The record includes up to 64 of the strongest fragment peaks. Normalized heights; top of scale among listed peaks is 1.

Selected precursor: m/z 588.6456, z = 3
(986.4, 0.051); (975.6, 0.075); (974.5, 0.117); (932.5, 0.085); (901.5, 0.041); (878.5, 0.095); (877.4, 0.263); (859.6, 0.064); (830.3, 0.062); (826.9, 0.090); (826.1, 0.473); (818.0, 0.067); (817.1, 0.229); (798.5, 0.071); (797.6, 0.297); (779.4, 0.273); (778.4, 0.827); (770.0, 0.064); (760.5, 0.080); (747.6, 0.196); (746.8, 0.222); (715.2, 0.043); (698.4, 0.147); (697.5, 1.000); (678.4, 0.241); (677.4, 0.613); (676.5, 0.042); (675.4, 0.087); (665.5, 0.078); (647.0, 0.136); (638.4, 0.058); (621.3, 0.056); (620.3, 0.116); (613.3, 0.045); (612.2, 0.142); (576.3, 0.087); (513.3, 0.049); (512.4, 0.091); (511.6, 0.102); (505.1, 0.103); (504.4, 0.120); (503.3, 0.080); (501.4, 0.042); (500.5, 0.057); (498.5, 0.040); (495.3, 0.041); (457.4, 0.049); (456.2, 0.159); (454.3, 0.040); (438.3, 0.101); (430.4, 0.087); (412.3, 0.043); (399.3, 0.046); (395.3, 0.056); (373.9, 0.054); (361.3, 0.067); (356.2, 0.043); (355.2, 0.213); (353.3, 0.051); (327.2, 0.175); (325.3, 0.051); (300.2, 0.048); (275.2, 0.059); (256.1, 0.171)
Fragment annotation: 275.2 = y2+, 438.3 = y8++, 454.3 = b5-H2O+, 576.3 = y5+, 647.0 = y12++, 675.4 = y6+, 676.5 = y6+ M+1, 697.5 = y13++, 797.6 = y15++, 817.1 = y16-H2O++, 826.1 = y16++, 932.5 = y9+
Likeliest peptide: IGTVTM[Oxidation]NVGEAVTAEKK (99%)
Molecular formula: C74H130N20O27S | Calculated monoisotopic mass: 1762.9135 Da | Intensity explained: 30% | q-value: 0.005 | Protein match: Large ribosomal subunit protein uL1 (rplA, Q6MJ04) | Precursor neutral mass: 1762.915 Da | Order not shown by the fragments: T3-V4, M6-V8, E10-A11, T13-E15

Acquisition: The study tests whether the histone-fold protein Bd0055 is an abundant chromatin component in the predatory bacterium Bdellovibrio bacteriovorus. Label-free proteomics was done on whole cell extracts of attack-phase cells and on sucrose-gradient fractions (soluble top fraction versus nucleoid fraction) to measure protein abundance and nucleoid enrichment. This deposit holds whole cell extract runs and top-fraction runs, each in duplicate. Sample conditions: organism: Bdellovibrio bacteriovorus; material: cells; extract: sucrose gradient top fraction (soluble cytosolic proteins); method: LTQ Orbitrap Velos, CID, 120 min stepped gradient. Digestion: trypsin. Fragmentation was done with CID. Fragment masses are of low resolution, good to about 0.5 m/z.